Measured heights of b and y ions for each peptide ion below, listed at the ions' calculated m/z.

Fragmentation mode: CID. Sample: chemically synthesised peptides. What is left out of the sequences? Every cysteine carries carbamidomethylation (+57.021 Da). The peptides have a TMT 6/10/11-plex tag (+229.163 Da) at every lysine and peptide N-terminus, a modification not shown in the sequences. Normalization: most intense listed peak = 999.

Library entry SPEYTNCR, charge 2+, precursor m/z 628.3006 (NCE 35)
275.624	30	y4++
317.202	440	b1
335.150	20	y2
414.255	30	b2
449.193	70	y3
470.203	10	y7++
543.298	509	b3
550.240	100	y4
706.361	220	b4
713.304	420	y5
807.409	80	b5
842.346	80	y6
921.452	130	b6
939.399	999	y7
1081.482	150	b7

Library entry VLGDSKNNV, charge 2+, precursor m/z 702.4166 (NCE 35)
329.239	280	b1
442.323	160	b2
499.344	50	b3
529.834	70	b6++
538.301	80	y8++
586.856	170	b7++
614.371	809	b4
643.877	999	b8++
790.462	759	y5
905.489	60	y6
962.510	270	y7
1058.661	40	b6
1075.594	410	y8

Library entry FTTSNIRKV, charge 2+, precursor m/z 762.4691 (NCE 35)
372.768	10	y4++
377.239	200	b1
429.790	10	y5++
475.344	150	y2
478.286	90	b2
523.830	30	y7++
525.301	100	b7++
574.353	70	y8++
579.334	140	b3
631.445	140	y3
666.366	170	b4
703.930	579	b8++
744.529	999	y4
780.409	110	b5
858.572	50	y5
893.493	60	b6
945.604	120	y6
1046.652	190	y7
1049.594	120	b7
1147.700	280	y8